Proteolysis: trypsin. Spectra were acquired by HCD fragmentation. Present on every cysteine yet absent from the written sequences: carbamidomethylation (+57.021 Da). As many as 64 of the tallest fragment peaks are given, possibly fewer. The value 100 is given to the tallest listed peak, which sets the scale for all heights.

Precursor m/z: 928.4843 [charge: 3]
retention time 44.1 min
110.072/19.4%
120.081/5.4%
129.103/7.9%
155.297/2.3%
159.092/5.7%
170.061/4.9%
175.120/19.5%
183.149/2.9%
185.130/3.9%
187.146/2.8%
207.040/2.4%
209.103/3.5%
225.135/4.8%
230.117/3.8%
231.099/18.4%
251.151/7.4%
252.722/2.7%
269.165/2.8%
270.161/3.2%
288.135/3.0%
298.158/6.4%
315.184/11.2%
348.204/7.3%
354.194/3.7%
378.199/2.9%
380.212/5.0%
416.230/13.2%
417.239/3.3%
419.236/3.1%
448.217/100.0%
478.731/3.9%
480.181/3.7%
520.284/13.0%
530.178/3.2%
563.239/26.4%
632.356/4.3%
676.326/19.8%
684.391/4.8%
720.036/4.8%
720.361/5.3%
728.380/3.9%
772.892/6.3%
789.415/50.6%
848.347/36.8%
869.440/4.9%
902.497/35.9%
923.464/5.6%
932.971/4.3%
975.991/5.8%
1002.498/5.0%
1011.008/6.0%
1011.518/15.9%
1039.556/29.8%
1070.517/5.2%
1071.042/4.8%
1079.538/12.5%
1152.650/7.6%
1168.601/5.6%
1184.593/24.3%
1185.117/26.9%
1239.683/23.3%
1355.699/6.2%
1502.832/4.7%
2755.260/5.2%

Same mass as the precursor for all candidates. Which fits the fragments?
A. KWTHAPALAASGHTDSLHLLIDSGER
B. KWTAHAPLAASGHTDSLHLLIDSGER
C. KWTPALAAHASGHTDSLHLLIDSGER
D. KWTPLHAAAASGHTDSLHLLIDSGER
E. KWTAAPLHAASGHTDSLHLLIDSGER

D, peptide KWTPLHAAAASGHTDSLHLLIDSGER. Ion matches (b and y): 16 for A, 16 for B, 16 for C, 18 for D and 16 for E.

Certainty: secure
Assignments:
mz,ion
175.120,y1
448.217,y4
563.239,y5
676.326,y6
789.415,y7
902.497,y8
1039.556,y9
520.284,y9++
1152.650,y10
1239.683,y11
728.380,y13++
1011.008,y20++
1079.538,y21++
1184.593,y23++
315.184,b2
416.230,b3
772.892,b15++
1168.601,b22++
1002.498,y20-NH3++
1070.517,y21-H2O++
1071.042,y21-NH3++
298.158,b2-NH3
932.971,b18-NH3++
209.103,int HA
230.117,int AAS
251.151,int LH
288.135,int WT
348.204,int PLH
110.072,Imm-H
159.092,Imm-W